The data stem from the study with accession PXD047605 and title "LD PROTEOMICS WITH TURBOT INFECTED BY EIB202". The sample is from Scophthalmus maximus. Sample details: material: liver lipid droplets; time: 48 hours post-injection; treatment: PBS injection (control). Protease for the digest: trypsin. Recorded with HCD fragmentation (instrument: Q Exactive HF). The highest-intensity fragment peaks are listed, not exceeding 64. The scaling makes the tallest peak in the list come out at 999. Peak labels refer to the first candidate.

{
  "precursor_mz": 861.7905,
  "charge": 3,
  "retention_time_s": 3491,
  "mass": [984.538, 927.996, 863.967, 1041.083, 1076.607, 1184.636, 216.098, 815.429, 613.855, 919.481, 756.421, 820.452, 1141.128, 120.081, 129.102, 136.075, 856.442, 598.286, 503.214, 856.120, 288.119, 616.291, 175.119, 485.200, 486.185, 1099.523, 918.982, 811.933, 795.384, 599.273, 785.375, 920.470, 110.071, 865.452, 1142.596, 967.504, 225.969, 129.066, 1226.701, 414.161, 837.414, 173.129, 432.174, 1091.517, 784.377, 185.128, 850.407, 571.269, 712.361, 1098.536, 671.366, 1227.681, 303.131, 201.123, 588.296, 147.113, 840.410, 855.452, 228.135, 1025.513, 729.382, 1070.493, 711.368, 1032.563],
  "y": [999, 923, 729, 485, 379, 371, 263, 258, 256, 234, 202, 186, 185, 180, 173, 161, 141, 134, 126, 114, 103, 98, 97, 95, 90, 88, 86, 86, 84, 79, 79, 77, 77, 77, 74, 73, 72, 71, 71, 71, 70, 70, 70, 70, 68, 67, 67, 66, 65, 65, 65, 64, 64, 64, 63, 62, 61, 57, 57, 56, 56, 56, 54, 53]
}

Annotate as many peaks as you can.
175.119 = y1; 1226.701 = y11; 613.855 = y11++; 671.366 = y12++; 756.421 = y14++; 820.452 = y15++; 863.967 = y16++; 927.996 = y17++; 984.538 = y18++; 1041.083 = y19++; 1076.607 = y20++; 1141.128 = y21++; 1184.636 = y22++; 216.098 = b2; 303.131 = b3; 432.174 = b4; 503.214 = b5; 616.291 = b6; 729.382 = b7; 811.933 = y15-NH3++; 855.452 = y16-NH3++; 919.481 = y17-NH3++; 1032.563 = y19-NH3++; 414.161 = b4-H2O; 485.200 = b5-H2O; 486.185 = b5-NH3; 598.286 = b6-H2O; 599.273 = b6-NH3; 711.368 = b7-H2O; 840.410 = b8-NH3; 588.296 = a6; 856.120 = prec-NH3+++; 185.128 = internal AL; 288.119 = internal SEA; 120.081 = imm F

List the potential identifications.
TNSEALLQSQGIDGEGVVLFRPPR, 99%

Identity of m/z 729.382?
m/z 729.382, ion b7, the first 7 residues (TNSEALL), charge 1+.

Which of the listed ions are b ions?
b2, b3, b4, b5, b6 and b7.

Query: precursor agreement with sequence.
The computed m/z is 861.7890; the error is therefore +1.7 ppm.